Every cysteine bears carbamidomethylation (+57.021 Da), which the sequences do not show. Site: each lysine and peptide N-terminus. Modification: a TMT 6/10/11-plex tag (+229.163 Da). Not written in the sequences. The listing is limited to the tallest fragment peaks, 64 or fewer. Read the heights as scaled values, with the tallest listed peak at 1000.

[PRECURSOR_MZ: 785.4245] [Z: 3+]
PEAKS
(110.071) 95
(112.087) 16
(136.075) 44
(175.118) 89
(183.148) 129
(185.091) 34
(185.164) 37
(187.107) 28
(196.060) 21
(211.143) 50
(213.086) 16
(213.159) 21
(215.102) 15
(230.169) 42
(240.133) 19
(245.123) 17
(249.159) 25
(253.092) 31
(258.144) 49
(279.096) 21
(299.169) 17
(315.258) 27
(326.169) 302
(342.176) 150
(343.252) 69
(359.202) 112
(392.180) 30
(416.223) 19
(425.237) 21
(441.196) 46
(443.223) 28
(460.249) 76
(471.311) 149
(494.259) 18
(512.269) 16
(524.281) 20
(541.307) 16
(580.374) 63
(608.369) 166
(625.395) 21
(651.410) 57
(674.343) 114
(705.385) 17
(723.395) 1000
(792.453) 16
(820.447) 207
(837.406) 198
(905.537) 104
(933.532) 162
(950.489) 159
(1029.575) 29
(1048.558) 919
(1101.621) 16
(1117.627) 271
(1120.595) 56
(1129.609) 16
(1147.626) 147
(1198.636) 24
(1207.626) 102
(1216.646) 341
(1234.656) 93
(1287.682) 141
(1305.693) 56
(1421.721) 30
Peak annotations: immonium H = 110.071, immonium R-NH3 = 112.087, immonium Y = 136.075, y1 = 175.118, internal-PL-CO = 183.148, internal-PS = 185.091, internal-VI-CO = 185.164, internal-VS = 187.107, internal-PL = 211.143, internal-DP = 213.086, internal-VI = 213.159, internal-DV = 215.102, cleaved tag = 230.169, internal-VSA-H2O = 240.133, y2-NH3 = 245.123, internal-HD = 253.092, internal-VSA = 258.144, internal-YD = 279.096, a1 = 315.258, internal-DPL = 326.169, y3-NH3 = 342.176, b1 = 343.252, y3 = 359.202, internal-IYD = 392.180, internal-PLDV = 425.237, internal-DPLD = 441.196, y4-NH3 = 443.223, y4 = 460.249, b2 = 471.311, internal-PLDVS = 512.269, y5-H2O = 541.307, a3 = 580.374, b3 = 608.369, y6 = 674.343, b4-H2O = 705.385, b4 = 723.395, a5 = 792.453, b5 = 820.447, y7 = 837.406, a6 = 905.537, b6 = 933.532, y8 = 950.489, b7 = 1048.558, y10 = 1120.595, b8-H2O = 1129.609, b8 = 1147.626, y11 = 1207.626, b9-H2O = 1216.646, b9 = 1234.656, b10-H2O = 1287.682, b10 = 1305.693, y13 = 1421.721
Peptide: IQHDPLDVSAVIYDVTPSR
Confidence: confident, 99%
Runners-up: none
Chemical formula: C102[13C]4H169N26[15N]O33; Precursor mass error: +1.5 ppm; Share of listed intensity explained: 92%; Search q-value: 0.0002; Protein: Tudor domain-containing protein (NEMVEDRAFT_v1g247841, A7SWQ8); Protein positions: 212-230; Residues the ladder does not order: D14-V15, P17-S18

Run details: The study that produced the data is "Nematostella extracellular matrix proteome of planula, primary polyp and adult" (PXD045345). Species of origin: Nematostella vectensis. Conditions of this sample: material: decellularized mesoglea (extracellular matrix). Digestion was done with trypsin. Measurements were performed with Q Exactive as the instrument.